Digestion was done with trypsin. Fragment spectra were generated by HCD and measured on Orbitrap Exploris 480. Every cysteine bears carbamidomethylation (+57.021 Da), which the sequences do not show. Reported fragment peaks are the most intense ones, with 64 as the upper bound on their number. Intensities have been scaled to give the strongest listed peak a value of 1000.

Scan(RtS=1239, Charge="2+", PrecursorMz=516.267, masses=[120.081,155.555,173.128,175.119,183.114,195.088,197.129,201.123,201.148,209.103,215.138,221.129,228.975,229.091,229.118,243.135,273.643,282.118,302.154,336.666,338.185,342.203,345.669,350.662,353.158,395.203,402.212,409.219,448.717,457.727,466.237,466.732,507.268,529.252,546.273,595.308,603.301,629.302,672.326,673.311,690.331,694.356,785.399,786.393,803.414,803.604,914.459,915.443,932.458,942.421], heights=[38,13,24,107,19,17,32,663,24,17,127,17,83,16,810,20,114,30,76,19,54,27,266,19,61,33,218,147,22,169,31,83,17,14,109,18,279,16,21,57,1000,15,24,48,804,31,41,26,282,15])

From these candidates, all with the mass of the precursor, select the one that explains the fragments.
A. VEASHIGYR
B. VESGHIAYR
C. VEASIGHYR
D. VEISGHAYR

Answer: D, VEISGHAYR. The counts of b and y ions that match are 9 for A, 9 for B, 8 for C and 16 for D.

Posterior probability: 99%
Assignments:
175.119  y1
338.185  y2
409.219  y3
546.273  y4
273.643  y4++
603.301  y5
302.154  y5++
690.331  y6
345.669  y6++
803.414  y7
402.212  y7++
932.458  y8
466.732  y8++
229.118  b2
342.203  b3
694.356  b7
529.252  y4-NH3
672.326  y6-H2O
673.311  y6-NH3
336.666  y6-H2O++
785.399  y7-H2O
786.393  y7-NH3
457.727  y8-H2O++
201.123  a2
195.088  internal GH
209.103  internal HA
215.138  internal EI-CO
243.135  internal EI
282.118  internal SGH
353.158  internal SGHA
395.203  internal ISGH